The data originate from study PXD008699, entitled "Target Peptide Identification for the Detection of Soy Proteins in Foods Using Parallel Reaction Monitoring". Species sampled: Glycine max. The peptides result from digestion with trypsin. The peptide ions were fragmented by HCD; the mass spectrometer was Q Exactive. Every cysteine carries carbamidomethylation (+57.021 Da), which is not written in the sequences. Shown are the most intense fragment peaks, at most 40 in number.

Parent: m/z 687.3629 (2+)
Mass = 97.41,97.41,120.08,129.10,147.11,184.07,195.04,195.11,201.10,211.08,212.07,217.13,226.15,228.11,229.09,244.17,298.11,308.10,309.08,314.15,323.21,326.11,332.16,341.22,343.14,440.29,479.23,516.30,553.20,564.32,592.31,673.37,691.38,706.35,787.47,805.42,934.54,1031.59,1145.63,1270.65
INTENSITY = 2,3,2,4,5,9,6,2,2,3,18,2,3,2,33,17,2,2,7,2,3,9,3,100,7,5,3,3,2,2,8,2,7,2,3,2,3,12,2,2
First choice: NNNPFSFLVPPK
Probability correct: 0.99
Modifications: none
Theoretical neutral mass: 1372.7139 Da
Explained intensity: 85%
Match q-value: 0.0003
Source protein: Glycinin G3 (GY3, P11828)
Measured neutral mass: 1372.711 Da
Identified fragments:
120.08 Imm-F
129.10 y1-H2O
147.11 y1
195.11 PP internal
201.10 a2
211.08 b2-H2O
212.07 b2-NH3
226.15 y2-H2O
229.09 b2
244.17 y2
314.15 PFS-H2O internal
323.21 y3-H2O
326.11 b3-NH3
332.16 PFS internal
341.22 y3
343.14 b3
440.29 y4
479.23 PFSF internal
516.30 y9++
564.32 y10-H2O++
592.31 PFSFL internal
691.38 PFSFLV internal
787.47 y7
934.54 y8
1031.59 y9
1145.63 y10